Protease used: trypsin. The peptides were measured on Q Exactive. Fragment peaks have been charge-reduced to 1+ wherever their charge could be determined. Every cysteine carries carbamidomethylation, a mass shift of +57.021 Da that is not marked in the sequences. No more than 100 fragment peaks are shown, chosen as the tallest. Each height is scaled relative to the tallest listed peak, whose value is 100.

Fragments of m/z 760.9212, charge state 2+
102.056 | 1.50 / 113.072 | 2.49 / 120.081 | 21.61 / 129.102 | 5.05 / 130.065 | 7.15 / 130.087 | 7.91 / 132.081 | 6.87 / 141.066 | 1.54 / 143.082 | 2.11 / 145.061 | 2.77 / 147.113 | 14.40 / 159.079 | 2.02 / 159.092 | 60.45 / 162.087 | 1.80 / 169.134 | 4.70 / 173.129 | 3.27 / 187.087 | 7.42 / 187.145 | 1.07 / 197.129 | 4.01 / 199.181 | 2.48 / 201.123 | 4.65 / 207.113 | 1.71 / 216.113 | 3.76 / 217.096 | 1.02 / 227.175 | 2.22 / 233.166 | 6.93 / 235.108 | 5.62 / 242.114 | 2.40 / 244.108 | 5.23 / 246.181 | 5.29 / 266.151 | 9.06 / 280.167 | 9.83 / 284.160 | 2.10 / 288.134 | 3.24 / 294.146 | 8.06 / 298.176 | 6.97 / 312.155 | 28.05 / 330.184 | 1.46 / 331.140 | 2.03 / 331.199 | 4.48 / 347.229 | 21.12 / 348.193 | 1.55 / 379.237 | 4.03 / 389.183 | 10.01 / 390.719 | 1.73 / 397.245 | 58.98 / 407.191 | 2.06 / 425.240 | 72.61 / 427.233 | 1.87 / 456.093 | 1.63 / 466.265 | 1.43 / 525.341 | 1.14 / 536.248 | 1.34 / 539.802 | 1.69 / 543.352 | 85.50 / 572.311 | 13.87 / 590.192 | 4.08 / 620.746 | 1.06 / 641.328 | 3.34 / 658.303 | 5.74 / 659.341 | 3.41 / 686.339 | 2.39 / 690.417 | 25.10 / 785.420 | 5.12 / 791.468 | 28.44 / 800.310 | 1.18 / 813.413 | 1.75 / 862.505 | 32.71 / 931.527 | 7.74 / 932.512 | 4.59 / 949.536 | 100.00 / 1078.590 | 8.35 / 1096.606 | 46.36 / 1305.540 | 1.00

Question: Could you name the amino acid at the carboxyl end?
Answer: K = lysine.

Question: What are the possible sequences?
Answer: (-17.03)-QSLLFSATFPVTVK, almost certain, 99%

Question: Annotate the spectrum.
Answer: 120.081: F immonium, 129.102: y1-H2O, 130.087: y1-NH3, 147.113: y1, 169.134: internal PV-CO, 173.129: internal SL-CO, 197.129: internal PV, 199.181: internal LL-CO, 201.123: internal SL, 207.113: internal FS-CO, 217.096: internal FS-H2O, 227.175: internal LL, 235.108: internal FS, 246.181: y2, 280.167: internal PVT-H2O, 284.160: a3, 294.146: b3-H2O, 298.176: internal PVT, 312.155: b3, 330.184: internal LFS-H2O, 347.229: y3, 348.193: internal LFS, 397.245: a4, 407.191: internal FSAT, 425.240: b4, 466.265: y9-H2O(2+), 525.341: y5-H2O, 539.802: y10-H2O(2+), 543.352: y5, 572.311: b5, 641.328: b6-H2O, 659.341: b6, 690.417: y6, 791.468: y7, 813.413: b8-H2O, 862.505: y8, 931.527: y9-H2O, 932.512: y9-NH3, 949.536: y9, 1078.590: y10-H2O, 1096.606: y10

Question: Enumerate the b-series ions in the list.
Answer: b3, b4, b5 and b6.

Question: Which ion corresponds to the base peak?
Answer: The peak at m/z 949.536 is the ion y9, which here means the last 9 residues (SATFPVTVK), charge 1+.